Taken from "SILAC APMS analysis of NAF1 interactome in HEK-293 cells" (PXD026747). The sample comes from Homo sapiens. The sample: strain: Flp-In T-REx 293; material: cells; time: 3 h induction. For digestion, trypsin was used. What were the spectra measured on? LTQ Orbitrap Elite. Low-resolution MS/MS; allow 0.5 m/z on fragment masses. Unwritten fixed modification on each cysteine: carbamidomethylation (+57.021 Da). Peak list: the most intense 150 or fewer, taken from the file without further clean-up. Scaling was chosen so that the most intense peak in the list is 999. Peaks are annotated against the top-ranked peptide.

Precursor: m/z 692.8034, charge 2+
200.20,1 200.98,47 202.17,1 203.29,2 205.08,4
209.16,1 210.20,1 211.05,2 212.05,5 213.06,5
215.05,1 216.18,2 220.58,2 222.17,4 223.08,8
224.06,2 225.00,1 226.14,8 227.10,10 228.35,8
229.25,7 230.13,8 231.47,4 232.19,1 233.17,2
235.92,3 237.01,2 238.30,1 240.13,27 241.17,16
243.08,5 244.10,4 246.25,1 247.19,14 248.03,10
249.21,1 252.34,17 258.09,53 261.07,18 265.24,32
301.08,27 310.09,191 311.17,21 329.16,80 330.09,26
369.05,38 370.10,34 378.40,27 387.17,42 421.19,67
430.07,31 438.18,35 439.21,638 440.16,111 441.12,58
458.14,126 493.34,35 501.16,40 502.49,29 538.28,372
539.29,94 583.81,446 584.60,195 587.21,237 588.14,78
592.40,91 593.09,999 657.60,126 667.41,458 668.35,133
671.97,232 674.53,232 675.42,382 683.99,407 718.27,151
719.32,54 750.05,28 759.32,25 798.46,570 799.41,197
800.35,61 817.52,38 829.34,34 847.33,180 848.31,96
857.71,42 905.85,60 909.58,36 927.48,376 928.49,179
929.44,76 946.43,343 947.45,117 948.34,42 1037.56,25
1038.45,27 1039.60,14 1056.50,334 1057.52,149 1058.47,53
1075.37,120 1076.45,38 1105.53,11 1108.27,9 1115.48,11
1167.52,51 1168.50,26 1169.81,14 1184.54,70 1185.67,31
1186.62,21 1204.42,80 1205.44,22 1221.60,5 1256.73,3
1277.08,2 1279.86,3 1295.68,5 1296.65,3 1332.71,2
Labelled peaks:
y2	310.09
y3	439.21
y4	538.28
y5	667.41
y6	798.46
y7	927.48
y8	1056.50
y9	1184.54
y9++	593.09
y10++	657.60
b2	200.98
b3	329.16
b4	458.14
b5	587.21
b6	718.27
b7	847.33
b8	946.43
b9	1075.37
b10	1204.42
y3-H2O	421.19
y8-H2O	1038.45
y9-NH3	1167.52
y9-H2O++	583.81
b7-H2O	829.34
a3	301.08
prec-H2O++	683.99
y4 isotope	539.29
b5 isotope	588.14
y5 isotope	668.35
b6 isotope	719.32
y6 isotope	799.41
b7 isotope	848.31
y7 isotope	928.49
b8 isotope	947.45
y8-H2O isotope	1039.60
y8 isotope	1057.52
b9 isotope	1076.45
y9-NH3 isotope	1168.50
y9 isotope	1185.67
b10 isotope	1205.44
Ranking:
* AEQEEMEVEER[+6.0201] - confident
Elemental formula: C48[13C]6H87N15O25S; Intensity explained: 75%; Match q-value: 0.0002; Protein: Phosphatidylinositol 5-phosphate 4-kinase type-2 beta (PIP4K2B, P78356); Residues: 291-301; Species: Homo sapiens; Precursor neutral mass: 1383.592 Da; Order not shown by the fragments: none